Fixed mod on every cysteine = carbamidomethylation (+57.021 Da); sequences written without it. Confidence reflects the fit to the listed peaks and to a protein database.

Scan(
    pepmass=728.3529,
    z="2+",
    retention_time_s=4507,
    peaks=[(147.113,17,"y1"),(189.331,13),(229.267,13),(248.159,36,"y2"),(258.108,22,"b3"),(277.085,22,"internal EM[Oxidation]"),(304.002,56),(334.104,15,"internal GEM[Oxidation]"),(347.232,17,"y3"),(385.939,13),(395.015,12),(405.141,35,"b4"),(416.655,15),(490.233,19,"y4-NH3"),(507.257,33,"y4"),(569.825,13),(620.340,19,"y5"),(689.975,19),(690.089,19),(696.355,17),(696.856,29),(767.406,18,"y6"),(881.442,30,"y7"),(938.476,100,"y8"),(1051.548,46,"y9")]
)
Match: AGEM[Oxidation]LGNFLCVTK (confidence 99%)
PTMs: oxidation on M4
Formula: C62H102N16O20S2
Calculated monoisotopic mass: 1454.6898 Da
Mass error: +1.0 ppm
Matched intensity: 66%
Bonds covered: 10 of 12
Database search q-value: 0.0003
Protein: Phosducin (pdca, F8W512)
Position in protein: 185-197
Organism: Danio rerio
Observed mass: 1454.691 Da

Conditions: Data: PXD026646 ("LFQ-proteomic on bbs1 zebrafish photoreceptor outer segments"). Organism(s): Danio rerio. Experimental condition: material: photoreceptor outer segments (retina); genotype: wild type sibling; time: adult, 5 months; extract: sucrose gradient enriched outer segments. The sample was digested using trypsin. Note that the data were acquired on Q Exactive HF with HCD fragmentation.